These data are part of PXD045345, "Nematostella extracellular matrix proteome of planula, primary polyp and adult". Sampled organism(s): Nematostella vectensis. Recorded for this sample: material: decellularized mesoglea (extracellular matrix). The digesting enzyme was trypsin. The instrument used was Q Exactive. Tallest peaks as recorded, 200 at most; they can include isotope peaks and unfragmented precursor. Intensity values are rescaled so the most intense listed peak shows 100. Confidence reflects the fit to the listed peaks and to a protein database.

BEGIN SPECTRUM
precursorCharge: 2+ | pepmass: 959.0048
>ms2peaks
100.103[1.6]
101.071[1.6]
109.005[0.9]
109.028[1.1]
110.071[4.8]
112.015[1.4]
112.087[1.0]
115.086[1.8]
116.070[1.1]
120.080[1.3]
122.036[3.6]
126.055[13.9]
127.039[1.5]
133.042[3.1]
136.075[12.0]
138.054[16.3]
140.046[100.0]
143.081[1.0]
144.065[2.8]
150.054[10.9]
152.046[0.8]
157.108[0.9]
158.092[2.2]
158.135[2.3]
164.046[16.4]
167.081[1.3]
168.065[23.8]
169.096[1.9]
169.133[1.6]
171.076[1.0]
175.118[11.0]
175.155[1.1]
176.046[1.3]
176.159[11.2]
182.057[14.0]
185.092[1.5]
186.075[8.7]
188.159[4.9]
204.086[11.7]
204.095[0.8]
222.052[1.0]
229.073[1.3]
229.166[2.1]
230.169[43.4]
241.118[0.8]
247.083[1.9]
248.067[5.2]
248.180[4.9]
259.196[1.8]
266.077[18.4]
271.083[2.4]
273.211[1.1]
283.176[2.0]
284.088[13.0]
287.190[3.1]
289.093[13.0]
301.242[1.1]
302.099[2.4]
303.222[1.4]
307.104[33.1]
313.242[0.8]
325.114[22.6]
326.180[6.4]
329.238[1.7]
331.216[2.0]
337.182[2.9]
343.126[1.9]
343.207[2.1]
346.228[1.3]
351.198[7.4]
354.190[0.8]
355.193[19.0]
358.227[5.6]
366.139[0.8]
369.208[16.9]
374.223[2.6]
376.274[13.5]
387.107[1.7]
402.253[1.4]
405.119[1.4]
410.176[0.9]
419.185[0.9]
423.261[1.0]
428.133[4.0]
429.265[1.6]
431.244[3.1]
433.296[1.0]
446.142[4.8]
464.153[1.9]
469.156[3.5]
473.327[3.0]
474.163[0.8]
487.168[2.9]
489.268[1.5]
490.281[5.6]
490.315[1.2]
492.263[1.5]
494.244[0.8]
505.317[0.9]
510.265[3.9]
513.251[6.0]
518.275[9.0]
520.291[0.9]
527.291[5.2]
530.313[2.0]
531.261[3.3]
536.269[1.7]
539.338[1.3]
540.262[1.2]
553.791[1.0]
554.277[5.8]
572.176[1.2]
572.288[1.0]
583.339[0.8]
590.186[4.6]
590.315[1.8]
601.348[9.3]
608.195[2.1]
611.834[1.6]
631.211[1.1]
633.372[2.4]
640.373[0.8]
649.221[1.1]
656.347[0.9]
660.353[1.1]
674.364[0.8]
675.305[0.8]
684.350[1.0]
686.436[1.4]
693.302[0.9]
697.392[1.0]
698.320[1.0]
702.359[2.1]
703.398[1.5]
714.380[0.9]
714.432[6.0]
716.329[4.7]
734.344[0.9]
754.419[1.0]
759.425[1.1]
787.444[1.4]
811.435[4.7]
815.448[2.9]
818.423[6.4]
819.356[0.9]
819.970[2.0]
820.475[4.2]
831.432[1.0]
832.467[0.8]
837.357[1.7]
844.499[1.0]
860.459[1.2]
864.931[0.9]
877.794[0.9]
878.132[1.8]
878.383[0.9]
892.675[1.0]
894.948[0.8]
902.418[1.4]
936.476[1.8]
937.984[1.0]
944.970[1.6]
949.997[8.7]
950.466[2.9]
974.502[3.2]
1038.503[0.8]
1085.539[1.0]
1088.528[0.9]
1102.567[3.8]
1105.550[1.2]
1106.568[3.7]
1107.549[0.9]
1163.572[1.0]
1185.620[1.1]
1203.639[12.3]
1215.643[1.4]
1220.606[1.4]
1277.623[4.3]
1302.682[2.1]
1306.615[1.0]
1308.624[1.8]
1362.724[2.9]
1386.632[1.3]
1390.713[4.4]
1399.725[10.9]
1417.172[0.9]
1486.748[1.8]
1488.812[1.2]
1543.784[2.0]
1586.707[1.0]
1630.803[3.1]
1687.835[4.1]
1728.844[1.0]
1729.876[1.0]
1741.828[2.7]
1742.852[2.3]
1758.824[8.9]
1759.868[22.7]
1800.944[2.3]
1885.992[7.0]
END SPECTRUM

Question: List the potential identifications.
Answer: [TMT6plex]-GSGSPSLQYGGGLPSPAR (99%)

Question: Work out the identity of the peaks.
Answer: {"101.07": "immonium Q", "112.09": "immonium R-NH3", "136.08": "immonium Y", "157.11": "y1-H2O", "158.09": "y1-NH3", "175.12": "y1", "230.17": "cleaved tag", "259.20": "a1", "287.19": "b1", "326.18": "y3-NH3", "343.21": "y3", "346.23": "a2", "374.22": "b2", "431.24": "b3", "490.28": "a4", "510.27": "y5-NH3", "518.28": "b4", "527.29": "y5", "640.37": "y6", "674.36": "a6", "684.35": "b6-H2O", "697.39": "y7", "702.36": "b6", "754.42": "y8", "787.44": "a7", "811.44": "y9", "815.45": "b7", "950.00": "parent-H2O^2+", "974.50": "y10", "1085.54": "y11-NH3", "1102.57": "y11", "1106.57": "b9", "1163.57": "b10", "1215.64": "y12", "1220.61": "b11", "1277.62": "b12", "1302.68": "y13", "1362.72": "a13", "1390.71": "b13", "1399.73": "y14", "1486.75": "y15", "1543.78": "y16", "1630.80": "y17"}